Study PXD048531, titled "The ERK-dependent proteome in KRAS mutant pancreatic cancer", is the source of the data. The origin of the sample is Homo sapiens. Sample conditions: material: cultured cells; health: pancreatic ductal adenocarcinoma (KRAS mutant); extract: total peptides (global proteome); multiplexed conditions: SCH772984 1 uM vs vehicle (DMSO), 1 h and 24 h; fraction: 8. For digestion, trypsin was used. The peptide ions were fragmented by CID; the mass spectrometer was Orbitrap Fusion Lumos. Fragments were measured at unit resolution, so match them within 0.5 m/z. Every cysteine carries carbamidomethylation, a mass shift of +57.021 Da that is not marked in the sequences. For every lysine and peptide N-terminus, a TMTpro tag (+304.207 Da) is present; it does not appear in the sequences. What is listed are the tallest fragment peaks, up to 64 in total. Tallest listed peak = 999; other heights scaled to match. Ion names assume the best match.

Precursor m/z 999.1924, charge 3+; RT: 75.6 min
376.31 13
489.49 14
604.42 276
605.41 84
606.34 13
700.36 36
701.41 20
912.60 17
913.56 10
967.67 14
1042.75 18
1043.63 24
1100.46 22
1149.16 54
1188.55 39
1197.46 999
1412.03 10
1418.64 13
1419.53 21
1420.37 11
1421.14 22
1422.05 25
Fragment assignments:
700.36  y6
376.31  b1 +A
604.42  b3 +LD
912.60  b6 +PPN
1197.46  b16^2
605.41  b3 M+1
913.56  b6 M+1
First choice: ALDPPNPNCYVCASKPEVTVR
Reliability: 0.90
Other contenders: nothing close
Modified residues: only the fixed ones
Molecular formula: C118[13C]14H213N31[15N]4O39S2
Mass error: +0.0 ppm
Explained intensity: 82%
Protein: SUMO-activating enzyme subunit 2 (UBA2, Q9UBT2)
Residues: 433-453
Organism: Homo sapiens
Neutral mass: 2994.555 Da
Peptide ends: one end was not made by the enzyme
Order not fixed by the main ion series: L2-D3, P4-N6, P7-K15, E17-R21